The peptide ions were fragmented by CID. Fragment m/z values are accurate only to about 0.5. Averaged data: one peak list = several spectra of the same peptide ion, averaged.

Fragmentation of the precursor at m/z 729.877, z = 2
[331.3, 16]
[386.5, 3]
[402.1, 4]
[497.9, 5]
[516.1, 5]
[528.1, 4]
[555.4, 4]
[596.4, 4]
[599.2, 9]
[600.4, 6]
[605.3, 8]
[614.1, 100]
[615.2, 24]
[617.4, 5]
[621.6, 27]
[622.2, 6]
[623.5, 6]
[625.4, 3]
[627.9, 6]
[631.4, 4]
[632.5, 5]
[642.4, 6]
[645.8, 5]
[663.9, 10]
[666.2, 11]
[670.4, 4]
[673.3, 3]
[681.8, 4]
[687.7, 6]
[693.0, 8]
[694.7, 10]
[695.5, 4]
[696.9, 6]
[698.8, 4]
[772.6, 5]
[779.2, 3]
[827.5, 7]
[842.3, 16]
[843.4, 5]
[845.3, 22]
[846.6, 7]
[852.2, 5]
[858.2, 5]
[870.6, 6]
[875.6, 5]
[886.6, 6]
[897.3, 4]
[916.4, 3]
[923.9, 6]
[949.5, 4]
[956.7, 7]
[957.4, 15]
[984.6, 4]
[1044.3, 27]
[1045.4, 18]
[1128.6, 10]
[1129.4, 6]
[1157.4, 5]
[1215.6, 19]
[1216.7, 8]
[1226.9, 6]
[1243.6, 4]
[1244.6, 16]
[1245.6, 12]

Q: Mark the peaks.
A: y3 (331.3); y5 (614.1); y7 (842.3); y8 (957.4); y9 (1044.3); y10 (1157.4); y11 (1244.6); y12(2+) (673.3); b6 (617.4); b8 (845.3); b10 (1128.6); b11 (1215.6); b6-H2O (599.2); b8-H2O (827.5); y5 isotope (615.2); y7 isotope (843.4); y9 isotope (1045.4); b10 isotope (1129.4); b11 isotope (1216.7); y11 isotope (1245.6)

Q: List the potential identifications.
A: ITSLSDLDPWSPK (almost certain, 99%)

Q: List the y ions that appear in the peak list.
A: y3, y5, y7, y8, y9, y10, y11 and y12.